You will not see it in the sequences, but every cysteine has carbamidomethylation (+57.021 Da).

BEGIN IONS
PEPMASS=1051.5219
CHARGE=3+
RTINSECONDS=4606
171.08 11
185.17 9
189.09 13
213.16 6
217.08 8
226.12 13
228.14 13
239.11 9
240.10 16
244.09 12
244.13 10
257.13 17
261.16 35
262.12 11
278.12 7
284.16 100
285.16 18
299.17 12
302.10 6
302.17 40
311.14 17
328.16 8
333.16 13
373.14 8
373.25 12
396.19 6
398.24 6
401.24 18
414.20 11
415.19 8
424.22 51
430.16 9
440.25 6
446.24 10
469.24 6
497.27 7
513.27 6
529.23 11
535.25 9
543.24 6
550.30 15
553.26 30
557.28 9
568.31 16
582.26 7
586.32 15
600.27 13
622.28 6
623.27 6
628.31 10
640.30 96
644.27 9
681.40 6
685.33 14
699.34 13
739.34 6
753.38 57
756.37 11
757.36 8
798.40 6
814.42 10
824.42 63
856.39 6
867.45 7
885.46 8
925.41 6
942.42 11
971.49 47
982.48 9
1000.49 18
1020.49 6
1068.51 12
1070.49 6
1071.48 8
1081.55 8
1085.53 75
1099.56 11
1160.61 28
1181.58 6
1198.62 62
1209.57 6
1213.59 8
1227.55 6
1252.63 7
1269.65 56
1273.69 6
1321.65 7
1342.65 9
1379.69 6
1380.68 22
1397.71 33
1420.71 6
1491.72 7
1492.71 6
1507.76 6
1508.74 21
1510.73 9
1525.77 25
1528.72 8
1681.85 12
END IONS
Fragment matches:
  261.16 y2
  424.22 y3
  553.26 y4
  640.30 y5
  753.38 y6
  824.42 y7
  971.49 y8
  1085.53 y9
  1198.62 y10
  1269.65 y11
  1397.71 y12
  1525.77 y13
  1681.85 y15
  189.09 b2
  302.17 b3
  401.24 b4
  586.32 b7
  1000.49 b11
  1099.56 b12
  1342.65 b14
  1528.72 b16
  244.13 y2-NH3
  535.25 y4-H2O
  622.28 y5-H2O
  623.27 y5-NH3
  1068.51 y9-NH3
  1181.58 y10-NH3
  1252.63 y11-NH3
  1379.69 y12-H2O
  1380.68 y12-NH3
  1507.76 y13-H2O
  1508.74 y13-NH3
  171.08 b2-H2O
  284.16 b3-H2O
  440.25 b5-H2O
  497.27 b6-H2O
  568.31 b7-H2O
  681.40 b8-H2O
  867.45 b10-H2O
  982.48 b11-H2O
  1081.55 b12-H2O
  373.25 a4
  185.17 LV-CO internal
  213.16 LV internal
  217.08 SE internal
  228.14 VQ internal
  244.09 NE internal
  257.13 QQ internal
  262.12 NF internal
  278.12 YN internal
  299.17 ALN internal
  302.10 DAD internal
  328.16 QQA internal
  333.16 NFA internal
  373.14 NEE internal
  414.20 EGVQ internal
  430.16 NEEG internal
  446.24 ALNF internal
Match: STLVGGALDADVNEEGVQQALNFALSEYNK [high]
Molecular formula: C136H214N36O50 | Error: +4.1 ppm | Intensity explained: 76% | Bonds covered: 21 of 29 | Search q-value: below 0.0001 | From protein: Cystatin-C-like (LOC113937592, A0A6J2C4F2)

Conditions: Sampled organism(s): Zalophus californianus. Sample conditions: material: cerebrospinal fluid; setting: stranded animals in rehabilitation, collected post-mortem. Protease for the digest: trypsin. Data were collected on Orbitrap Fusion Lumos.